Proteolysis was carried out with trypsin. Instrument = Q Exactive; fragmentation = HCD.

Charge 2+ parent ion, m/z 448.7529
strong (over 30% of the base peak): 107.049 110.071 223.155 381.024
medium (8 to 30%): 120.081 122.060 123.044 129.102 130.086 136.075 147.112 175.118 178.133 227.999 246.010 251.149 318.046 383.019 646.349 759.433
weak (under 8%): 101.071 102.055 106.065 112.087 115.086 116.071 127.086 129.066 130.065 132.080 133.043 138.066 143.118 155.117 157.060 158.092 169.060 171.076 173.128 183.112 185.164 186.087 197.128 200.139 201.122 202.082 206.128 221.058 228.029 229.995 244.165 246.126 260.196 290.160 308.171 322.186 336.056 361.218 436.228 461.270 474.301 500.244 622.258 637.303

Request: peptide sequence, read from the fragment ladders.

A precursor at m/z 448.7529 with charge 2+ means a neutral mass of 895.491 Da.

The y series is read from the C-terminus and starts from water plus a proton (19.018):
y1 147.112: +128.094 = K
y2 260.196: +113.084 = L/I
y4 461.270: +201.074 = possibly N + S
y6 646.349: +185.079 = possibly A + N, or G + Q
y7 759.433: +113.084 = L/I
Interval from the last y ion to the full peptide (MH+): 137.07 = H

b ions, from the N-terminus, starting at a proton (1.007):
b2 251.149: +250.142 = possibly H + L/I
b3 308.171: +57.022 = G
b4 436.228: +128.057 = Q
b6 637.303: +201.075 = possibly N + S
Going from the last b ion to the whole peptide (MH+ minus water): 241.18 = possibly K + L/I

From these steps alone: HLGQ[201.075 Da]LK. L is written for L/I.

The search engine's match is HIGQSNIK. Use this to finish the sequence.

201.075 Da is SN, whose residues add up to 201.075.
Peptide mass: 895.488 Da (calculated).

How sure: 99%
Assignments: 101.071 immonium Q, 110.071 immonium H, 129.102 y1-H2O, 130.086 y1-NH3, 147.112 y1, 223.155 a2, 251.149 b2, 260.196 y2, 290.160 b3-H2O, 308.171 b3, 436.228 b4, 461.270 y4, 637.303 b6, 646.349 y6, 759.433 y7